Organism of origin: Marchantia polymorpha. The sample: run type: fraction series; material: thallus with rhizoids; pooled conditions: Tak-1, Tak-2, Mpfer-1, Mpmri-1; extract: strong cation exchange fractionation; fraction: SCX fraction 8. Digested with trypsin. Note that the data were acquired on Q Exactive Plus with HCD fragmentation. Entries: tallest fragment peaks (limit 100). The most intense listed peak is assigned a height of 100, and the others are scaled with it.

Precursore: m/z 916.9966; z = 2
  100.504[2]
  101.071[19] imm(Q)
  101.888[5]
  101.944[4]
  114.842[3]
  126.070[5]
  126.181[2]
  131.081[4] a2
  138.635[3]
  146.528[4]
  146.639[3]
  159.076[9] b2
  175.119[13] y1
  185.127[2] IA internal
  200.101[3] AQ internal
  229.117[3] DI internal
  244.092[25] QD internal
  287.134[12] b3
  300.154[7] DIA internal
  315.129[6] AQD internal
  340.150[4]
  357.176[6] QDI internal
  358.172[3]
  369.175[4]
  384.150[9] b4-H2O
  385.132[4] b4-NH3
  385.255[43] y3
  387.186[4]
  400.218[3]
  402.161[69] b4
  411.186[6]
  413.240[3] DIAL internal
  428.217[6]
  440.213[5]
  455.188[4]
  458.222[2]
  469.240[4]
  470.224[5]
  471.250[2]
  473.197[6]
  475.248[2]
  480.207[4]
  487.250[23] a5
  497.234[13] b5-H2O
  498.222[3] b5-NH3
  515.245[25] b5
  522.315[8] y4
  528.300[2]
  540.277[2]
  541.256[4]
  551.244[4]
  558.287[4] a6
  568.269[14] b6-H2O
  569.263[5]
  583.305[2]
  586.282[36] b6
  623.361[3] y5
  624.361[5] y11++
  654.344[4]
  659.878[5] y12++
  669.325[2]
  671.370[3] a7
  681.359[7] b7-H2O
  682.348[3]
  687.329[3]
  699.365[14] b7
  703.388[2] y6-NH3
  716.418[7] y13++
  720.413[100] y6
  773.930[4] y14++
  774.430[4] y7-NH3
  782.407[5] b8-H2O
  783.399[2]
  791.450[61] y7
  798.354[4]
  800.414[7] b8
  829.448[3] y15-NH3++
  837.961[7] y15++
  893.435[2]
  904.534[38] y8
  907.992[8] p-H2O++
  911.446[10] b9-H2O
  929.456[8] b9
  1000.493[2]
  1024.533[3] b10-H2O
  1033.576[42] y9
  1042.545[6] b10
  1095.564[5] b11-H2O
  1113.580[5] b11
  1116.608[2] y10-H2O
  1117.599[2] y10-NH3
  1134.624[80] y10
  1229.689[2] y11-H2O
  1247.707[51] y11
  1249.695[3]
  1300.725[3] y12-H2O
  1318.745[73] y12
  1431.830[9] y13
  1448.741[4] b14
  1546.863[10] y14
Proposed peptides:
1) SAQDIALTELAPTHPIR - almost certain, 99%
Mods: none
Formula: C80H133N23O26
Calculated monoisotopic mass: 1831.9792 Da
Matched intensity: 87%
Backbone bonds with an ion: 14 of 16
Measured neutral mass: 1831.979 Da
Order not shown by the fragments: S1-A2, P15-I16